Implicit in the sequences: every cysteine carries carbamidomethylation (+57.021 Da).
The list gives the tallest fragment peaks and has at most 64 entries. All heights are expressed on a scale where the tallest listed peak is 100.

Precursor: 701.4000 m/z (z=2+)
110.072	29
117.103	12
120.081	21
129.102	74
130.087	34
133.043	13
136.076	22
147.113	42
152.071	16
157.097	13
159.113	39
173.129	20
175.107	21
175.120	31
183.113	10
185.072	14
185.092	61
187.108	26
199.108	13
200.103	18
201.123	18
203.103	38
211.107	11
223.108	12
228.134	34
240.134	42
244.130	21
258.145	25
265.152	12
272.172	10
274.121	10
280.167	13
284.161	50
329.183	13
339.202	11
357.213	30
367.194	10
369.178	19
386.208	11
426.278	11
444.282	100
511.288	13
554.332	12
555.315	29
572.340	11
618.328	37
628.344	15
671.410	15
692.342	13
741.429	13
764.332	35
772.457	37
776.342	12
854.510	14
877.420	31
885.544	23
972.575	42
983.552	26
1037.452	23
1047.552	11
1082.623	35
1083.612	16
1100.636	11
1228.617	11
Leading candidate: TTVQSLTVQPTVK, probability 99%
Mods: none
Theoretical neutral mass: 1400.7875 Da
Matched intensity: 44%
Backbone bonds with an ion: 9 of 12
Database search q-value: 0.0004
Residues the ladder does not order: P10-V12
Assigned peaks:
- 129.102: y1-H2O
- 130.087: y1-NH3
- 147.113: y1
- 175.107: a2
- 185.092: b2-H2O
- 203.103: b2
- 284.161: b3-H2O
- 329.183: internal TVQ
- 444.282: y4
- 554.332: y5-H2O
- 555.315: y5-NH3
- 572.340: y5
- 671.410: y6
- 772.457: y7
- 885.544: y8
- 972.575: y9
- 1082.623: y10-H2O
- 1083.612: y10-NH3
- 1100.636: y10

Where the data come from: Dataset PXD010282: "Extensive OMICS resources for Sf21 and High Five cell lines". The study's record names Spodoptera frugiperda and Trichoplusia ni. Sample details: strain: Sf21; material: cells; extract: tryptic peptides, high pH reversed-phase prefractionated; method: MaxQuant Andromeda peak list, HCD FTMS. Proteolytic enzyme: trypsin. Fragment peaks have been charge-reduced to 1+ wherever their charge could be determined.